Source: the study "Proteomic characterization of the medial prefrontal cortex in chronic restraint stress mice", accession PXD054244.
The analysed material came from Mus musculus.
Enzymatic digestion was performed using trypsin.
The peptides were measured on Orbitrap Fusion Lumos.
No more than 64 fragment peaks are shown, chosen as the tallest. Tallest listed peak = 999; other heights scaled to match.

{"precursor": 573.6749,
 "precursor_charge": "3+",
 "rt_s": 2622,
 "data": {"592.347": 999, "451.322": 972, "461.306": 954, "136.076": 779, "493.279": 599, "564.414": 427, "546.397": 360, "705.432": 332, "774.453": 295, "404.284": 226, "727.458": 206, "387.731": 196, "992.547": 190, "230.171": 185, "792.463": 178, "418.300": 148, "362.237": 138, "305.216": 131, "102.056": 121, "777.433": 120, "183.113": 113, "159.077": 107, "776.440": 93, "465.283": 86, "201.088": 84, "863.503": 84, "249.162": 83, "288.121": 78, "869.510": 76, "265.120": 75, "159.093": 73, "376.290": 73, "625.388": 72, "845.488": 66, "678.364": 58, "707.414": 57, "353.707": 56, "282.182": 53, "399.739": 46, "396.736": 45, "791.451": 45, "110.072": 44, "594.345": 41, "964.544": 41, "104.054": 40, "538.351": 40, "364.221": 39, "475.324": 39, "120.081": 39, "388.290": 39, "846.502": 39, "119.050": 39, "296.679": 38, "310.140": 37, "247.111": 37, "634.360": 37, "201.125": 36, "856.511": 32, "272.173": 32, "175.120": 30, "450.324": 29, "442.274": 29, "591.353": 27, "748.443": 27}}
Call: [+304.2071]-GMVLSAEYIK[+304.2071], confident, 99%
Modified residues: a TMTpro tag on the N-terminus and a TMTpro tag on K10
Monoisotopic mass: 1717.9934 Da
Bonds covered: 8 of 9
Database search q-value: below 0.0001
Protein's organism: Mus musculus
Measured neutral mass: 1718.003 Da
Fragment assignments: 451.322 y1 | 856.511 y4 | 362.237 b1 | 493.279 b2 | 592.347 b3 | 705.432 b4 | 792.463 b5 | 863.503 b6 | 992.547 b7 | 546.397 y2-H2O | 774.453 b5-H2O | 845.488 b6-H2O | 465.283 a2 | 964.544 a7 | 159.077 internal SA | 183.113 internal LS-H2O | 201.088 internal AE | 201.125 internal LS | 288.121 internal SAE | 102.056 imm E | 104.054 imm M | 136.076 imm Y | 305.216 cleaved tag